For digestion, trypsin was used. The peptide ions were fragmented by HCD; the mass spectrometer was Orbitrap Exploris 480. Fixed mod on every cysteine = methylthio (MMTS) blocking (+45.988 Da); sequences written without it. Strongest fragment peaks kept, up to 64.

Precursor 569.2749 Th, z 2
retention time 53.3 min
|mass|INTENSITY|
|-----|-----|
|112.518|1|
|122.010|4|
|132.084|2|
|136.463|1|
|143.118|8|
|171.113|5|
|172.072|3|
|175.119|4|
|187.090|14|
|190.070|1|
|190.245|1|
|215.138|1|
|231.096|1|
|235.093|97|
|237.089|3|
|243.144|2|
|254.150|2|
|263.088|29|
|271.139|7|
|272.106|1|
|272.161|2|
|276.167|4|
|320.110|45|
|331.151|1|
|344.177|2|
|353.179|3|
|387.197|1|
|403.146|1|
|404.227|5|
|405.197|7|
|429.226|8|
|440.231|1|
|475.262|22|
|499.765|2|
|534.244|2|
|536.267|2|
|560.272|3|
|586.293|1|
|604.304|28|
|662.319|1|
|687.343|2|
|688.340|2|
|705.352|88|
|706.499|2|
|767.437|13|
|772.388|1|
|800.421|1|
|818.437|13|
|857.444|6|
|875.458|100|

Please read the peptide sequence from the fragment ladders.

From precursor m/z 569.2749 and charge 2+, the neutral mass comes to 1136.535 Da.

y-ion ladder, read starting at the C-terminus, from H2O plus a proton (19.018):
y1 175.119: +156.101 = R
y2 276.167: +101.048 = T
y3 404.227: +128.060 = Q
y4 475.262: +71.035 = A
y5 604.304: +129.042 = E
y6 705.352: +101.048 = T
y7 818.437: +113.085 = L/I
y8 875.458: +57.021 = G
Mass difference, last y ion to MH+: 262.08 = a mass that would fit C(+45.99) + L/I, or D + F, or M + M

Reading from the N-terminal end, the b series starts at a proton (1.007):
b2 263.088: +262.081 = a mass that would fit C(+45.99) + L/I, or D + F, or D + M(+15.99), or M + M
b3 320.110: +57.022 = G
b5 534.244: +214.134 = a mass that would fit L/I + T

What the steps support is (262.081 Da)GLTEAQTR; they leave the rest open. Leu and Ile weigh the same, so both are written L.

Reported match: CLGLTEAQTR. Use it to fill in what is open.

- C[+45.9877]L: calculated 262.081, observed 262.081
The peptide's calculated mass is 1136.532 Da.

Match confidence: secure, 99%
Peak identities:
- y(1), 175.12
- y(2), 276.17
- y(3), 404.23
- y(4), 475.26
- y(5), 604.30
- y(6), 705.35
- y(6)++, 353.18
- y(7), 818.44
- y(8), 875.46
- b(2), 263.09
- b(3), 320.11
- b(5), 534.24
- y(3)-NH3, 387.20
- y(5)-H2O, 586.29
- y(6)-H2O, 687.34
- y(6)-H2O++, 344.18
- y(7)-H2O, 800.42
- y(8)-H2O, 857.44
- y(8)-H2O++, 429.23
- a(1), 122.01
- a(2), 235.09
- prec-H2O++, 560.27
- internal LG-CO, 143.12
- internal LG, 171.11
- internal LT, 215.14
- internal TE, 231.10
- internal GLT-H2O, 254.15
- internal GLT, 272.16